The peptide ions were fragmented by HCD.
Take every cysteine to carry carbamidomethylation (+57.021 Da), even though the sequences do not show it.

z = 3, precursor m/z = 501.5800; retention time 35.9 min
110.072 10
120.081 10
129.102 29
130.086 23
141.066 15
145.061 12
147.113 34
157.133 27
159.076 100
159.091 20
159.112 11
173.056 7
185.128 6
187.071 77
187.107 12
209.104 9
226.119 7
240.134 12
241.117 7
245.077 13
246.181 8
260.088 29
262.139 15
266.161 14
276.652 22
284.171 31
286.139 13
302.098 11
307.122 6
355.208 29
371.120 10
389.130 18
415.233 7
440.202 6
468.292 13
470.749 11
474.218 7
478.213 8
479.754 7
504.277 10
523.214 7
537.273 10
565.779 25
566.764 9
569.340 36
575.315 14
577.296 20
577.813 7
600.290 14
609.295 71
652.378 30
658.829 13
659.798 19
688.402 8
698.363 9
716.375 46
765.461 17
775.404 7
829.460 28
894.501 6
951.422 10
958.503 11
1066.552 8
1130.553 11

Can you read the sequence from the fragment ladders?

With m/z 501.5800 and charge 3+, the precursor has a neutral mass of 1501.718 Da.

Stepping through the y ions from the C-terminus, beginning from water plus a proton (19.018):
y1 147.113: +128.095 = K
y2 284.171: +137.058 = H
y3 355.208: +71.037 = A
y4 468.292: +113.084 = L/I
y5 569.340: +101.048 = T
y6 716.375: +147.035 = M(+15.99)
y7 829.460: +113.085 = L/I
y8 958.503: +129.043 = E
y10 1130.553: +172.050 = perhaps D + G (order unknown)
The last y ion falls 372.17 short of MH+, which corresponds to tentatively W + W

b series, N-terminal end first, starting from the mass of a proton (1.007):
b? 187.071: +186.064 = perhaps W, or A + D, or E + G (order unknown)
b? 286.139: +99.068 = V

Between the cleavages of b 286.139 and y 1130.553, by the precursor mass: 87.04 = S

So far the sequence reads {186.064}VS{172.050}ELM[+15.9949]TLAHK, with masses in place of the unread parts. L stands for leucine or isoleucine, which have the same mass.

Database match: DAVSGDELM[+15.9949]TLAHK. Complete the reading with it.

186.064 = DA (calculated 186.064)
172.050 = GD (calculated 172.048)
Peptide mass: 1501.708 Da (calculated).

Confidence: probable
Peak assignments:
ion	m/z
immonium H	110.072
y1-H2O	129.102
y1-NH3	130.086
SG internal	145.061
y1	147.113
LA-CO internal	157.133
a2	159.076
VS-CO internal	159.112
GD internal	173.056
LA internal	185.128
b2	187.071
VS internal	187.107
AH internal	209.104
DE internal	245.077
SGD internal	260.088
y2-H2O	266.161
y2	284.171
b3	286.139
GDE internal	302.098
y3	355.208
SGDE internal	389.130
y7++	415.233
y4	468.292
y8-H2O++	470.749
y8++	479.754
y9++	537.273
y10++	565.779
y5	569.340
y11-CH4SO++	577.296
y11-H2O++	600.290
y11++	609.295
y6-CH4SO	652.378
y12++	658.829
y6-H2O	698.363
y6	716.375
y7-CH4SO	765.461
y7	829.460
y8-CH4SO	894.501
y8	958.503
y10-CH4SO	1066.552
y10	1130.553